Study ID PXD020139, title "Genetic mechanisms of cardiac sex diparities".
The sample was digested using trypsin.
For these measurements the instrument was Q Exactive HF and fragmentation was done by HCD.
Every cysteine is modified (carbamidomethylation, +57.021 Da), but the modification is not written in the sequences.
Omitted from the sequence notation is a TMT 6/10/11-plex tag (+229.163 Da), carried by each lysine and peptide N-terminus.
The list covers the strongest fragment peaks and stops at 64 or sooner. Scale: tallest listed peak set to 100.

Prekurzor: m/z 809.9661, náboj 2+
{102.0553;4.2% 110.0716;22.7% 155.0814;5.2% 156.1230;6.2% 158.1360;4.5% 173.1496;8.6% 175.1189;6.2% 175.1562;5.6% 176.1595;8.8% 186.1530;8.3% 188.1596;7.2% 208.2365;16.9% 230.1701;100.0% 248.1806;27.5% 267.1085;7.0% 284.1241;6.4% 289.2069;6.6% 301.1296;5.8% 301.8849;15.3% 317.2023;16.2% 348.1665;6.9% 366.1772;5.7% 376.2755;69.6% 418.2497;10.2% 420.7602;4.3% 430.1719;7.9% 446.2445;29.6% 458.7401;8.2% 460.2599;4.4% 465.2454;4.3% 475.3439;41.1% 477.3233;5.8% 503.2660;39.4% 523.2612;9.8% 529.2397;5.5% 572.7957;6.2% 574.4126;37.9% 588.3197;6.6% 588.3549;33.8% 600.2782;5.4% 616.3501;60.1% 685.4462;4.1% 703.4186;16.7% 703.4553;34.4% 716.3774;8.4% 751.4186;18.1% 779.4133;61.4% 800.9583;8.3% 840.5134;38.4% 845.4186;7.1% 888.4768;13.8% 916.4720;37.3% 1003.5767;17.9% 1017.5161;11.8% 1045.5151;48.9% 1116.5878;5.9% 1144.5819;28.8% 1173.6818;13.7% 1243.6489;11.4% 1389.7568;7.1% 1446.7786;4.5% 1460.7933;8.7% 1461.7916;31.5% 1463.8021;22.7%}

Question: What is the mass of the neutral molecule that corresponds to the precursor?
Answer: First m/z − 1.00728, then × 2: 1617.918 Da.

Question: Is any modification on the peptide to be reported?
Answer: Modifications to report: none.

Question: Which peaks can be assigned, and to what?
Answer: {"y1 +K": 376.28, "y2 +V": 475.34, "y3 +V": 574.41, "y4 +E": 703.46, "y5 +H": 840.51, "y5++": 420.76, "y6 +Y": 1003.58, "y8 +GL": 1173.68, "b1 +S": 317.20, "b2 +E": 446.24, "b3 +G": 503.27, "b4 +L": 616.35, "b5 +Y": 779.41, "b6 +H": 916.47, "b6++": 458.74, "b7 +E": 1045.52, "b7++": 523.26, "b8 +V": 1144.58, "b8++": 572.80, "b9 +V": 1243.65, "y4-H2O": 685.45, "a1": 289.21, "a2": 418.25, "a4": 588.35, "a5": 751.42, "a6": 888.48, "a7": 1017.52, "a8": 1116.59, "parent-H2O++": 800.96, "HE internal": 267.11, "YH internal": 301.13, "HEV-H2O internal": 348.17, "HEV internal": 366.18, "YHE internal": 430.17, "HEVV internal": 465.25, "YHEV internal": 529.24, "imm(E)": 102.06, "imm(H)": 110.07, "whole tag": 230.17}

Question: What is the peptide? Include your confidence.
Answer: {"SEGLYHEVVK": "almost certain, 99%"}

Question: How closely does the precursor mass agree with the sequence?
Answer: Calculated m/z 809.9639 implies an error of +2.7 ppm.